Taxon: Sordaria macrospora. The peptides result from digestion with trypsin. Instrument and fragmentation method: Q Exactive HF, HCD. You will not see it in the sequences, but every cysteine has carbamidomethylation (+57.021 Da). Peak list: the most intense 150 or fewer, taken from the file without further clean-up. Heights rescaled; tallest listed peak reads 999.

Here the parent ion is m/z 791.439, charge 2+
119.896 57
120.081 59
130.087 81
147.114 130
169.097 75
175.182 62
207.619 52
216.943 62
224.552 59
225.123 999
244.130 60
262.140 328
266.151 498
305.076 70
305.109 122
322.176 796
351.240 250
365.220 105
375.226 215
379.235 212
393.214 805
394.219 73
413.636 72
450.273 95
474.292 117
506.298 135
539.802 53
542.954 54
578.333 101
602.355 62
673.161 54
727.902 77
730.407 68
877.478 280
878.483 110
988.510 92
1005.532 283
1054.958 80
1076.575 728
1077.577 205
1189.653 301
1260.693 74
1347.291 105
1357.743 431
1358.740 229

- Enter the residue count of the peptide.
  14 residues.

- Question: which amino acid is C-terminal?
  Lysine, K.

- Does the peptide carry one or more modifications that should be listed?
  Yes, modified as follows: formylation on the N-terminus.

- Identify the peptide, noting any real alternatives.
  (+27.99)-VPPAIAQFQQVLDK
Confidence: strong

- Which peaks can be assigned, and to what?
  y1 147.114, y2 262.140, y3 375.226, y4 474.292, y5 602.355, y6 730.407, y7 877.478, y8 1005.532, y9 1076.575, y10 1189.653, y11 1260.693, y12 1357.743, y13(2+) 727.902, b2 225.123, b3 322.176, b4 393.214, b5 506.298, y1-NH3 130.087, y2-H2O 244.130, y8-NH3 988.510, a4 365.220, internal PA 169.097, internal PPA 266.151, internal PPAI 379.235, internal PPAIA 450.273, internal PPAIAQ 578.333, F immonium 120.081, b4 13C 394.219, y7 13C 878.483, y9 13C 1077.577, y12 13C 1358.740

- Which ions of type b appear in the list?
  b2, b3, b4 and b5.

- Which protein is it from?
  60S ribosomal protein L8 (SMACR_03419, A0A8S8ZCL8), residues 74 to 87.

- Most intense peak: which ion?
  m/z 225.123 is b2: the first 2 residues (VP), charge 1+.

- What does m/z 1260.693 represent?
  m/z 1260.693 corresponds to y11, i.e. the last 11 residues (AIAQFQQVLDK), charge 1+.